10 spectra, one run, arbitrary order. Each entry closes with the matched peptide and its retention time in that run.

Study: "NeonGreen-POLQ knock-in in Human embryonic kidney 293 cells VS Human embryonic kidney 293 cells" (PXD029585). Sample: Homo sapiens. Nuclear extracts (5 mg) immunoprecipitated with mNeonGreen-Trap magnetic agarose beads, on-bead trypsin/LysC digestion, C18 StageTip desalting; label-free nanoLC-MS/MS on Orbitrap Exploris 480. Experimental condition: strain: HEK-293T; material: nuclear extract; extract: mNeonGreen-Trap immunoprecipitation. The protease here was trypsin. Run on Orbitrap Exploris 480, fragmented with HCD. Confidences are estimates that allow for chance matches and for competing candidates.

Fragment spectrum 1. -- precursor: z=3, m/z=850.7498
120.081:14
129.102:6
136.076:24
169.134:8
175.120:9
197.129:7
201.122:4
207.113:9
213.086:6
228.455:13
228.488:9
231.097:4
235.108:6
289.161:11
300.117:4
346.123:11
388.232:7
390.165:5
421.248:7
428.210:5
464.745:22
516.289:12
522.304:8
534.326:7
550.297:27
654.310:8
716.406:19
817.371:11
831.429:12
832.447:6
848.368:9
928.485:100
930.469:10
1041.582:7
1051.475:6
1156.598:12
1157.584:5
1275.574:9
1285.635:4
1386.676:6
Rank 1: AYPVSGSPEYLTEDLPDSIQVGGR
Probability correct: 99%
Fragment ions: y1 175.120 | y3 289.161 | y4 388.232 | y5 516.289 | y7 716.406 | y8 831.429 | y9 928.485 | y9^2 464.745 | y11 1156.598 | y12 1285.635 | y13 1386.676 | b2 235.108 | b10 1051.475 | a2 207.113 | int(PV-28) 169.134 | int(PV) 197.129 | int(SI) 201.122 | int(PD) 213.086 | int(TE) 231.097 | int(PDS) 300.117 | int(TED) 346.123 | int(PEY) 390.165 | Y immonium 136.076
Retention time: 79.1 min

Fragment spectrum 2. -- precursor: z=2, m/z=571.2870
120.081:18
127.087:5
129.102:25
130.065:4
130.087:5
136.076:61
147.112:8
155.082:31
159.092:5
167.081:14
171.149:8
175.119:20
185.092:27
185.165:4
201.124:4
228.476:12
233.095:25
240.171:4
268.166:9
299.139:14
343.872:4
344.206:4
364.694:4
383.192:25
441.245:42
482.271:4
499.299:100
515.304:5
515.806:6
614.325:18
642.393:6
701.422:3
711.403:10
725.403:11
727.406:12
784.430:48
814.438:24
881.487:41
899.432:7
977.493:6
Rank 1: EMPGLDPNLR
Probability correct: 99%
Fragment ions: y1 175.119 | y4 499.299 | y5 614.325 | y6 727.406 | y7 784.430 | y8 881.487 | y8^2 441.245 | y4-17 482.271 | a2 233.095 | int(PG-28) 127.087 | int(PG) 155.082 | int(PGL) 268.166 | int(PGLD) 383.192
Retention time: 54.6 min

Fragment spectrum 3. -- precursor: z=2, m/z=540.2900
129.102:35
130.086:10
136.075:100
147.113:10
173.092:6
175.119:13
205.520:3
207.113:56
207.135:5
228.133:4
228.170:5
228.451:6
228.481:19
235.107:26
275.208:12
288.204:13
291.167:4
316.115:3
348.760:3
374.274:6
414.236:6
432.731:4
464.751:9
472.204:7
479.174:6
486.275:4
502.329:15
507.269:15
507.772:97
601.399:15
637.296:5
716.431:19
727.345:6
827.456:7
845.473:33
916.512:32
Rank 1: YAEDVGAVKK
Probability correct: 99%
Fragment ions: y1 147.113 | y2 275.208 | y3 374.274 | y5 502.329 | y6 601.399 | y7 716.431 | y8 845.473 | y9 916.512 | b2 235.107 | b4 479.174 | y1-18 129.102 | y1-17 130.086 | y8-18 827.456 | y8-18^2 414.236 | a2 207.113 | int(VGA) 228.133 | int(VK) 228.170 | int(AED) 316.115 | Y immonium 136.075
Retention time: 22.7 min

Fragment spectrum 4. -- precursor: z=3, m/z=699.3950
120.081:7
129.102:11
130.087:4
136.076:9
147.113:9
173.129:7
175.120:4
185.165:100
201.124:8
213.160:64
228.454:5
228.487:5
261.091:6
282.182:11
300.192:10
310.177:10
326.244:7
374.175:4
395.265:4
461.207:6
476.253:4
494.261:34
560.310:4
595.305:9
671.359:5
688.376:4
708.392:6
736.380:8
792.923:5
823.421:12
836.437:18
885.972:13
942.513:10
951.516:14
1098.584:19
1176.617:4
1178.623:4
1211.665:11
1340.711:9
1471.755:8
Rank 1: LVIVSLMELFKDITPSYK
Probability correct: 99%
Fragment ions: y1 147.113 | y2 310.177 | y4 494.261 | y5 595.305 | y6 708.392 | y7 823.421 | y8 951.516 | y9 1098.584 | y10 1211.665 | y11 1340.711 | y12 1471.755 | y12^2 736.380 | y13^2 792.923 | y14^2 836.437 | y15^2 885.972 | y16^2 942.513 | b2 213.160 | b3 326.244 | y1-18 129.102 | y1-17 130.087 | y4-18 476.253 | a2 185.165 | int(SL-28) 173.129 | int(SL) 201.124 | int(ME) 261.091 | int(IVS-18) 282.182 | int(IVS) 300.192 | int(LME) 374.175 | int(SLME) 461.207 | F immonium 120.081 | Y immonium 136.076
Retention time: 104.5 min

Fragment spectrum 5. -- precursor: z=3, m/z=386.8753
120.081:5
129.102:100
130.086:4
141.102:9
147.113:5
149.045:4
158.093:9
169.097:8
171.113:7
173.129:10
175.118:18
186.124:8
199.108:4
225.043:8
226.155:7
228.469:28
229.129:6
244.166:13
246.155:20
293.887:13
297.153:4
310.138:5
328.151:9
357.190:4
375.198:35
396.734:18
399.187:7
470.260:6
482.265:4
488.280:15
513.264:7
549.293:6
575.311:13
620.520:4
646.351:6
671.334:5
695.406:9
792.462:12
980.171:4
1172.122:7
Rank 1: GKPTEASIEAR
Probability correct: 98%
Fragment ions: y1 175.118 | y2 246.155 | y3 375.198 | y4 488.280 | y5 575.311 | y6 646.351 | b2 186.124 | b5 513.264 | b7 671.334 | y1-17 158.093 | y2-17 229.129 | y3-18 357.190 | b2-17 169.097 | int(PTE-18) 310.138 | int(PTE) 328.151 | int(PTEA) 399.187
Retention time: 20.9 min

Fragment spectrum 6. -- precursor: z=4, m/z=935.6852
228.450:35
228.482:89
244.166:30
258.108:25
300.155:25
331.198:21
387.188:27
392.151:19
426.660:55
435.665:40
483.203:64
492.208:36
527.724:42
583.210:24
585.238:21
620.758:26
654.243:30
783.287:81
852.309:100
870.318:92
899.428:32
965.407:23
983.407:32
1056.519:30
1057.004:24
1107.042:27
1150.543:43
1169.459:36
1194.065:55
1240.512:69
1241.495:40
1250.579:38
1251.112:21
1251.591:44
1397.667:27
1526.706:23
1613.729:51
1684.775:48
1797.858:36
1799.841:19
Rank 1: HSDNEAESIADALSSTSNILASEFFEEEKQESPK
Probability correct: 99%
Fragment ions: y2 244.166 | y3 331.198 | y10 1250.579 | y11 1397.667 | y12 1526.706 | y13 1613.729 | y14 1684.775 | y15 1797.858 | y15^2 899.428 | y18^2 1056.519 | y19^2 1107.042 | y20^2 1150.543 | y21^2 1194.065 | b5 583.210 | b6 654.243 | b7 783.287 | b7^2 392.151 | b8 870.318 | b8^2 435.665 | b9 983.407 | b9^2 492.208 | b10^2 527.724 | b11 1169.459 | b11^2 585.238 | b12 1240.512 | b12^2 620.758 | b8-18 852.309 | b8-18^2 426.660 | b9-18 965.407 | b9-18^2 483.203 | int(QE) 258.108 | int(IAD) 300.155 | int(EEK) 387.188 | y10 isotope 1251.591
Retention time: 98.9 min

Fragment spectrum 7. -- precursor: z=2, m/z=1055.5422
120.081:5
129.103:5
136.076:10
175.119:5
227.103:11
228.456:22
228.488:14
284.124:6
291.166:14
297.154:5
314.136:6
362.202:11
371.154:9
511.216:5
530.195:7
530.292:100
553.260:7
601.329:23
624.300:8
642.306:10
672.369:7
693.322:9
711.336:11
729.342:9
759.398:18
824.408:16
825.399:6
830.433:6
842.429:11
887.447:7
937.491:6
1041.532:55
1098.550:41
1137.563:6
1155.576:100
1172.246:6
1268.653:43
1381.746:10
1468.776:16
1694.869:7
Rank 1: ISASGPESLLGGPGGASAAPAAGSK
Probability correct: 99%
Fragment ions: y3 291.166 | y4 362.202 | y6 530.292 | y7 601.329 | y8 672.369 | y9 759.398 | y10 830.433 | y11 887.447 | y13 1041.532 | y14 1098.550 | y15 1155.576 | y16 1268.653 | y17 1381.746 | y18 1468.776 | y20 1694.869 | b7 642.306 | b8 729.342 | b9 842.429 | y1-18 129.103 | y15-18 1137.563 | b7-18 624.300 | b8-18 711.336 | b9-18 824.408 | b10-18 937.491 | int(PE) 227.103 | int(GPE) 284.124 | int(PAAG) 297.154 | int(PES) 314.136 | int(SGPE) 371.154
Retention time: 58.6 min

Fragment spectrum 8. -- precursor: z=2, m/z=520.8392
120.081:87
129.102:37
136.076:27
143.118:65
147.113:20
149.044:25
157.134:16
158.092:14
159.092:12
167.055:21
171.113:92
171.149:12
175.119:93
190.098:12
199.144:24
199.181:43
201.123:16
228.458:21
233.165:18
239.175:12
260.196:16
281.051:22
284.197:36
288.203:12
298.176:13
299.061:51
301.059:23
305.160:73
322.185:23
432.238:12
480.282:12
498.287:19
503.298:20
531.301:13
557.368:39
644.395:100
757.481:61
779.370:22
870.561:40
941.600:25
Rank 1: VALISPTVLK
Probability correct: 99%
Fragment ions: y1 147.113 | y2 260.196 | y5 557.368 | y6 644.395 | y7 757.481 | y8 870.561 | y9 941.600 | b2 171.113 | b3 284.197 | y1-18 129.102 | a2 143.118 | int(ISP) 298.176
Retention time: 60.4 min

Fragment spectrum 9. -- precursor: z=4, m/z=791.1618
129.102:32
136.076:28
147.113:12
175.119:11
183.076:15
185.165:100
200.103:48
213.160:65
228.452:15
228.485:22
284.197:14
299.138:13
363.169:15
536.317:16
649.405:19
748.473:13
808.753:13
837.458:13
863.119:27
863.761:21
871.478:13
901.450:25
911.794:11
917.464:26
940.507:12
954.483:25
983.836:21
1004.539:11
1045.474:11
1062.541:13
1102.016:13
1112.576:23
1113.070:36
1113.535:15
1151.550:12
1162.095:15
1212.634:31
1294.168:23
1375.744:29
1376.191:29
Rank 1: VLAQYYTVTDEHHRSEEELLVIFNKK
Probability correct: 99%
Fragment ions: y1 147.113 | y4 536.317 | y5 649.405 | y6 748.473 | y14^2 871.478 | y16^2 1004.539 | y18^2 1112.576 | y19^2 1162.095 | y20^2 1212.634 | y20^3 808.753 | y21^2 1294.168 | y21^3 863.119 | y22^3 917.464 | y24^3 983.836 | b2 213.160 | b3 284.197 | y1-18 129.102 | a2 185.165 | int(AQ) 200.103 | int(AQY) 363.169 | Y immonium 136.076 | y18^2 isotope 1113.070
Retention time: 62.8 min

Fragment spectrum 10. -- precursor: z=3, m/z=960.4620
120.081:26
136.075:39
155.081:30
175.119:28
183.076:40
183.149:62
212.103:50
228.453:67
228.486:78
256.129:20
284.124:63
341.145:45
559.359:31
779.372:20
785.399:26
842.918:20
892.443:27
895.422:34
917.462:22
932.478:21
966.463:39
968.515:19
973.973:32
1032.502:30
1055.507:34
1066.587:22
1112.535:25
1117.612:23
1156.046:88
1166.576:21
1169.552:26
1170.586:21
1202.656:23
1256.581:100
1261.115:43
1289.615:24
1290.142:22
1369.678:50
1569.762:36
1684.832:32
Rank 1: [+42.0106]-SATGPISNYYVDSLISHDNEDLLASR
Probability correct: 99%
Fragment ions: y1 175.119 | y5 559.359 | y8 917.462 | y9 1032.502 | y10 1169.552 | y11 1256.581 | y12 1369.678 | y14 1569.762 | y14^2 785.399 | y15 1684.832 | y15^2 842.918 | y16^2 892.443 | y17^2 973.973 | y18^2 1055.507 | y19^2 1112.535 | y20^2 1156.046 | y22^2 1261.115 | y23^2 1289.615 | b2-18 183.076 | b3-18 284.124 | b4-18 341.145 | int(GP) 155.081 | int(TGP) 256.129 | Y immonium 136.075
Retention time: 92.5 min